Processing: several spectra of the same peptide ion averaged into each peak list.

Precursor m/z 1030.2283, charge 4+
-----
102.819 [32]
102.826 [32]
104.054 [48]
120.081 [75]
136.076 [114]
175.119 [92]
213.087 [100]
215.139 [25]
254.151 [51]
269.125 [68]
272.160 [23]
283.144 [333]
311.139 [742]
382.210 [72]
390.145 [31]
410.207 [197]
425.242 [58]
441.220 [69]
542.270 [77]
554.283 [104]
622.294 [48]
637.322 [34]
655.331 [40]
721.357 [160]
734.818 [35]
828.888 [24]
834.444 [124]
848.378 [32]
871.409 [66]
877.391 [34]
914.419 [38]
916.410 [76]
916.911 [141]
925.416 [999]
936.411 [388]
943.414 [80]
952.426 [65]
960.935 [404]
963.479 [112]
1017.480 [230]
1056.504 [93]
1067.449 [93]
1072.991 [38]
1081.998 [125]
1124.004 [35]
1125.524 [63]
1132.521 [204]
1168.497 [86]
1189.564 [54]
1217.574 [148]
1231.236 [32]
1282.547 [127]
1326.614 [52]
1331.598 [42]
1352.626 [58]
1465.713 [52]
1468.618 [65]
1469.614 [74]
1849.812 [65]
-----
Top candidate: YFVPDVLETC(cam)Q(deam)LSMGLTELAPGNLWNTMPC(cam)HTHER
Certainty: secure
Theoretical neutral mass: 4116.8842 Da
Source protein: 4-deoxy-L-threo-5-hexosulose-uronate ketol-isomerase (kduI, Q46938)
Protein positions: 166-200
Residues the ladder does not order: Y1-F2, P4-D5, T9-L12, S13-M14, G15-L16, P21-G22, N23-L24, P29-H31, H33-E34
Marked peaks: y1 = 175.119 | y3 = 441.220 | y4 = 542.270 | y7 = 936.411 | y8 = 1067.449 | y9 = 1168.497 | y10 = 1282.547 | y11 = 1468.618 | y11 2+ = 734.818 | y13 2+ = 848.378 | y15 = 1849.812 | y15 2+ = 925.416 | y16 2+ = 960.935 | y17 2+ = 1017.480 | y18 2+ = 1081.998 | y19 2+ = 1132.521 | y21 2+ = 1217.574 | y23 2+ = 1326.614 | b2 = 311.139 | b3 = 410.207 | b5 = 622.294 | b6 = 721.357 | b7 = 834.444 | b8 = 963.479 | y15-H2O 2+ = 916.410 | y15-NH3 2+ = 916.911 | y16-NH3 2+ = 952.426 | y18-H2O 2+ = 1072.991 | y19-NH3 2+ = 1124.004 | a2 = 283.144 | a3 = 382.210 | internal PD = 213.087 | internal LT = 215.139 | internal GLT-H2O = 254.151 | internal PGN = 269.125 | internal GLT = 272.160 | internal PDVL = 425.242 | internal PDVLE = 554.283 | internal PDVLET = 655.331 | immonium M = 104.054 | immonium F = 120.081 | immonium Y = 136.076 | y11 M+1 = 1469.614

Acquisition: Taxonomy: Escherichia coli. The fragmentation method was HCD.